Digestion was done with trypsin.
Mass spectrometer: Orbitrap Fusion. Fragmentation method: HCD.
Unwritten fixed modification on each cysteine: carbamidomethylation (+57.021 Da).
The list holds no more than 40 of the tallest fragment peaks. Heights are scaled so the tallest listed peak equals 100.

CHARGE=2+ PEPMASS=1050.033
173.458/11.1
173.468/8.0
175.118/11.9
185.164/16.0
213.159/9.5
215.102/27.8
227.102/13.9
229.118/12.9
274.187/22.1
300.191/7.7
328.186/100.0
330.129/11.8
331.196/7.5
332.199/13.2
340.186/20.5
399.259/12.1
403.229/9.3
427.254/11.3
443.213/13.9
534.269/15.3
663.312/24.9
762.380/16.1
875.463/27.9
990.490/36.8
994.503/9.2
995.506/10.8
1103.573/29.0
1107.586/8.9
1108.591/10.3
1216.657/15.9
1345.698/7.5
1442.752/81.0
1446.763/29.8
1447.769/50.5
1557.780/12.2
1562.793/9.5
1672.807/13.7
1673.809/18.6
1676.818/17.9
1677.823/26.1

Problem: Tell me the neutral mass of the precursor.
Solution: With 1.00728 as the proton mass, (m/z − 1.00728) × 2 = 2098.051 Da.

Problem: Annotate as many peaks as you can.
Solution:
y1: 175.12
y2: 274.19
y3: 403.23
y4: 534.27
y5: 663.31
y6: 762.38
y7: 875.46
y8: 990.49
y9: 1103.57
y10: 1216.66
y11: 1345.70
y12: 1442.75
y13: 1557.78
y14: 1672.81
b2: 215.10
b3: 328.19
b4: 427.25
a3: 300.19
a4: 399.26
internal-LV-CO: 185.16
internal-LV: 213.16
internal-PE: 227.10
internal-DL: 229.12
internal-VDD: 330.13
internal-PEL: 340.19
internal-DLVD: 443.21
y14 M+1: 1673.81

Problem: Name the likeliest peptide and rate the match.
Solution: VDLVDDPELIDLVEMEVR, probability 0.95

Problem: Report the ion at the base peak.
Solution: The peak at m/z 328.186 is assigned to b3, which represents the first 3 residues (VDL), charge 1+.

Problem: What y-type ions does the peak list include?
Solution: y1, y2, y3, y4, y5, y6, y7, y8, y9, y10, y11, y12, y13 and y14.

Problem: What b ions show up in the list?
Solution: b2, b3 and b4.

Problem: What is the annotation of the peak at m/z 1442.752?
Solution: The ion y12 accounts for m/z 1442.752: the last 12 residues (PELIDLVEMEVR), charge 1+.